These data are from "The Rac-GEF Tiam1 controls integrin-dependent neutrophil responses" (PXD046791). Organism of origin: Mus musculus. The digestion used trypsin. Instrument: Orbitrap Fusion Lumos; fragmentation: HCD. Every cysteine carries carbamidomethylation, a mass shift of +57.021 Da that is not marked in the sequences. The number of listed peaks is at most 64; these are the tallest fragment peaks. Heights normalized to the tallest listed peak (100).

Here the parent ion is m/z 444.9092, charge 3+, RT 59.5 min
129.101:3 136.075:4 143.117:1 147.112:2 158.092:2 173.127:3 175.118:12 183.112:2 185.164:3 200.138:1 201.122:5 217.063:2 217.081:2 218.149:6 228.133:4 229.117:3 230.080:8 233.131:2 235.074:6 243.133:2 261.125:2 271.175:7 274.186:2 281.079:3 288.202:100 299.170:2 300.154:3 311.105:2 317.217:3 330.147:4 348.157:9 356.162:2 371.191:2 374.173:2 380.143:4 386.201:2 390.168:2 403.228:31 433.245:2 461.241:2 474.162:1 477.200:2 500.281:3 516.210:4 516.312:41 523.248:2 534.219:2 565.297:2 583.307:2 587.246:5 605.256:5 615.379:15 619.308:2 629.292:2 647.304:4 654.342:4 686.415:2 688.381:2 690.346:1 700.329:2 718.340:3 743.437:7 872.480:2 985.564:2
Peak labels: 175.12 (y(1)), 288.20 (y(2)), 403.23 (y(3)), 516.31 (y(4)), 615.38 (y(5)), 686.42 (y(6)), 743.44 (y(7)), 872.48 (y(8)), 985.56 (y(9)), 201.12 (b(2)), 348.16 (b(3)), 461.24 (b(4)), 647.30 (b(6)), 718.34 (b(7)), 158.09 (y(1)-NH3), 271.18 (y(2)-NH3), 386.20 (y(3)-NH3), 183.11 (b(2)-H2O), 330.15 (b(3)-H2O), 583.31 (b(6)-CH4SO), 629.29 (b(6)-H2O), 654.34 (b(7)-CH4SO), 700.33 (b(7)-H2O), 173.13 (a(2)), 433.25 (a(4)), 619.31 (a(6)), 690.35 (a(7)), 217.06 (SM(ox)-H2O internal), 228.13 (GAV internal), 229.12 (LD internal), 233.13 (M(ox)L-CO internal), 235.07 (SM(ox) internal), 243.13 (LE internal), 261.13 (M(ox)L internal), 300.15 (LEG internal), 371.19 (LEGA internal), 390.17 (M(ox)LE internal), 477.20 (SM(ox)LE internal)
Top candidate: ISM(ox)LEGAVLDIR [very strong, 99%]
PTMs: oxidation on M3
Molecular formula: C57H101N15O19S
Mass error: -4.6 ppm
Explained intensity: 80%
Cleavages seen: 10 of 11
Protein match: Glutathione S-transferase class-mu 26 kDa isozyme (P08515)
Position in protein: 92-103
Peptide ends: one end was not made by the enzyme